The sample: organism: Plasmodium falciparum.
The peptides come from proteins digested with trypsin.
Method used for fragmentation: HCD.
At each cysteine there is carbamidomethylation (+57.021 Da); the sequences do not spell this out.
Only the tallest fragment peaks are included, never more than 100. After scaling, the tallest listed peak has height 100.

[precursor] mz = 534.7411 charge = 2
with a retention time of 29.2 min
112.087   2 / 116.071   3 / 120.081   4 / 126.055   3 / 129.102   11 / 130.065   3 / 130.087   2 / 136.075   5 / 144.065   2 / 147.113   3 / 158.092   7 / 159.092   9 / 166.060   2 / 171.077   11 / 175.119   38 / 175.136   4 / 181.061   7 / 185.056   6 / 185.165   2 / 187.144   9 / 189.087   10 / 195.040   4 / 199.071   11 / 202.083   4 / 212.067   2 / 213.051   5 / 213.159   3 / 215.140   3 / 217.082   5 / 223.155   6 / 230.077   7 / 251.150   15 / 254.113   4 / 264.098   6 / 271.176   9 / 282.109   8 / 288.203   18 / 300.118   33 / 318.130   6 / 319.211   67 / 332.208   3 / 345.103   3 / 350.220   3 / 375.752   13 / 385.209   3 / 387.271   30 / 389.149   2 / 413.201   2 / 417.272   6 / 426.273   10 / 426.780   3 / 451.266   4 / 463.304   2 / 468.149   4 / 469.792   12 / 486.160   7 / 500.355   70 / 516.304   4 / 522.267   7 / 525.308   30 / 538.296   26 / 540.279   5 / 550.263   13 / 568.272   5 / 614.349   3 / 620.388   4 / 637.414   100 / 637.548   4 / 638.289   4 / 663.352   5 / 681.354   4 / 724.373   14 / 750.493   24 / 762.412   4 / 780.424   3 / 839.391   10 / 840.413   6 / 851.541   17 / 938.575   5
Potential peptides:
#1 DNDWSYLR (very strong)
Modifications: none
Formula: C47H65N13O16
Calculated mass: 1067.4672 Da
Mass error: +0.4 ppm
Bonds covered: 6 of 7
Order taken from the database: D1-N2
Fragment annotation: 112.087 imm(R-NH3); 136.075 imm(Y); 158.092 y_1-NH3; 159.092 imm(W); 175.119 y_1; 202.083 a_2; 212.067 b_2-H2O; 213.051 b_2-NH3; 230.077 b_2; 271.176 y_2-NH3; 288.203 y_2; 345.103 b_3; 451.266 y_3; 538.296 y_4; 724.373 y_5; 839.391 y_6